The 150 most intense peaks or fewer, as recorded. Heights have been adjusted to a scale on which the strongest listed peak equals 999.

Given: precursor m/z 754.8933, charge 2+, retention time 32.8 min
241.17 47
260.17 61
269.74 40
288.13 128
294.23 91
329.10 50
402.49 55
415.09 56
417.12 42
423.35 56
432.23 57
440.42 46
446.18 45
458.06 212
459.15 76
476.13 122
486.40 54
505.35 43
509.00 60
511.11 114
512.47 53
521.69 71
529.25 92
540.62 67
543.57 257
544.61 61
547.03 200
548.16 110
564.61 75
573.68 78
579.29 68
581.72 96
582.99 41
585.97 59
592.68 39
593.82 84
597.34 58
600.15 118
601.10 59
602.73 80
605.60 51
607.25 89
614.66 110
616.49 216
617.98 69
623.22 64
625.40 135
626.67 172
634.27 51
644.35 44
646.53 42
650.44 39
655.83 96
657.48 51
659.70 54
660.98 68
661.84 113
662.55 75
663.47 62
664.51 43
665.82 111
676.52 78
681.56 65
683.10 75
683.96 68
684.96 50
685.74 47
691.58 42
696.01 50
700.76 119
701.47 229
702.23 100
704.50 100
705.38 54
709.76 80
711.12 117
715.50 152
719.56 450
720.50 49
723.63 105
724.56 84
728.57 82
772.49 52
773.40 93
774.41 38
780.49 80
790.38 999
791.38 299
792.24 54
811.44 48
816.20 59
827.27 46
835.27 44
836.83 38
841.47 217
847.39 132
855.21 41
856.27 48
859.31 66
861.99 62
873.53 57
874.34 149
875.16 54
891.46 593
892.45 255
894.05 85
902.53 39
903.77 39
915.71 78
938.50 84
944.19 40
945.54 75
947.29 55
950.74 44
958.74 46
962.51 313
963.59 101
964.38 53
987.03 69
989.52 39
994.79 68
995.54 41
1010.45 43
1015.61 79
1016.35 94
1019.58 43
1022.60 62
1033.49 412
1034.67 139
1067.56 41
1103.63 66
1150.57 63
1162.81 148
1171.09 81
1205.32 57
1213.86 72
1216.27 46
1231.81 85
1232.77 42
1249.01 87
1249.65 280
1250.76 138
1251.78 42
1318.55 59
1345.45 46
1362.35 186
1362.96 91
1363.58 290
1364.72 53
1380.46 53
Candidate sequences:
1) [Carbamidomethyl]-TTSEAATPNRYLK - toss-up, 50%
2) anything else - toss-up, 50%
Neutral mass: 1507.772 Da
Peak labels: 423.35 is y3+, 579.29 is y4+, 790.38 is y6+, 891.46 is y7+, 962.51 is y8+, 1033.49 is y9+, 1162.81 is y10+, 581.72 is y10++, 476.13 is b4+, 547.03 is b5+, 719.56 is b7+, 816.20 is b8+, 773.40 is y6-NH3+, 873.53 is y7-H2O+, 1015.61 is y9-H2O+, 329.10 is b3-H2O+, 458.06 is b4-H2O+, 529.25 is b5-H2O+, 600.15 is b6-H2O+, 625.40 is y11++ or b11++, 1249.65 is y11+ or b11+, 459.15 is b4-H2O+ isotope, 601.10 is b6-H2O+ isotope, 720.50 is b7+ isotope, 774.41 is y6-NH3+ isotope, 791.38 is y6+ isotope, 892.45 is y7+ isotope, 963.59 is y8+ isotope, 1034.67 is y9+ isotope

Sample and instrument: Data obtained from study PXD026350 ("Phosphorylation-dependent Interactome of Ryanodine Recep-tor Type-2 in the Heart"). The sample analysed here came from Mus musculus. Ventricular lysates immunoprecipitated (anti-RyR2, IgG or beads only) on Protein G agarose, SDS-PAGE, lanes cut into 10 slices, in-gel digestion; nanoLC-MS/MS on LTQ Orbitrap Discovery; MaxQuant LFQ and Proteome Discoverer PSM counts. Sample conditions: material: heart ventricle lysate. Protein digestion was performed with trypsin. Measured on LTQ Orbitrap Discovery (CID). Expect fragment mass errors of up to 0.5 m/z.